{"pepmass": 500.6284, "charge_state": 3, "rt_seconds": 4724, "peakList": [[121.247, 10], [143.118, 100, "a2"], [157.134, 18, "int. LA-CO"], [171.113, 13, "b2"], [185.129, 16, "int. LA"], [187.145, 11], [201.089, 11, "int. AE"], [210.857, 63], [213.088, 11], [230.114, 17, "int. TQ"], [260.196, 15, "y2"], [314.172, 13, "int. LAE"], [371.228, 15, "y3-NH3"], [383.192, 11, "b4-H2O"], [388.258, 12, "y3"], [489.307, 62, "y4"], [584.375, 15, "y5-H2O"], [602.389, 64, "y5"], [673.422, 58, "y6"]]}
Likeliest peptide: GLETLAELALTQLK
Confidence: 90%
Close rivals: none found
PTMs: none
Formula: C67H118N16O22
Calculated monoisotopic mass: 1498.8607 Da
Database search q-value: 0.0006
Order not fixed by the main ion series: G1-L2, E3-L8, L13-K14

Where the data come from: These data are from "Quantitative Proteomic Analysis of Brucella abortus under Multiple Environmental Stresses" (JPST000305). The sample comes from Brucella abortus. Proteins were subjected to digestion with trypsin. Instrument for these spectra: Q Exactive.